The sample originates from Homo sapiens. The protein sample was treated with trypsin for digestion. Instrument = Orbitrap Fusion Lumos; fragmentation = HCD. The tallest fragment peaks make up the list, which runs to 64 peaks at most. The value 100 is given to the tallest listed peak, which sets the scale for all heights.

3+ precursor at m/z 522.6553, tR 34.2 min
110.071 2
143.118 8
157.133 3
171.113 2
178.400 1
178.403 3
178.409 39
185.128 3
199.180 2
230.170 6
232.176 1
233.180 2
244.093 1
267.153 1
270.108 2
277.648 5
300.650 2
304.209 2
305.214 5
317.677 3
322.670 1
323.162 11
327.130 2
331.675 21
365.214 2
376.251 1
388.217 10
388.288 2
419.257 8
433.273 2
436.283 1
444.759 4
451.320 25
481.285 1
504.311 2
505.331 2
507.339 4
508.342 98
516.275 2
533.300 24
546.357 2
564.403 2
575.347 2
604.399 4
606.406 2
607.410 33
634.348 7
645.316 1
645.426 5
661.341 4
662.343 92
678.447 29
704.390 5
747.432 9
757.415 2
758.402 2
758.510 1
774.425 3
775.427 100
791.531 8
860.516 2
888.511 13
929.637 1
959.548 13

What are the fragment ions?
143.118 -> int AV-CO; 157.133 -> int IA-CO; 171.113 -> int AV; 185.128 -> int IA; 244.093 -> int NE; 304.209 -> y3++; 305.214 -> whole tag; 419.257 -> b1+; 451.320 -> y1+; 508.342 -> y2+; 516.275 -> b2-NH3+; 533.300 -> b2+; 607.410 -> y3+; 634.348 -> a3+; 645.316 -> b3-NH3+; 662.343 -> b3+; 678.447 -> y4+; 747.432 -> a4+; 757.415 -> b4-H2O+; 758.402 -> b4-NH3+; 775.427 -> b4+; 791.531 -> y5+; 860.516 -> a5+; 888.511 -> b5+; 959.548 -> b6+

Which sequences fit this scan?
{"[TMTpro]-NNELIAVGK[TMTpro]": "99%"}

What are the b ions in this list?
b1, b2, b3, b4, b5 and b6.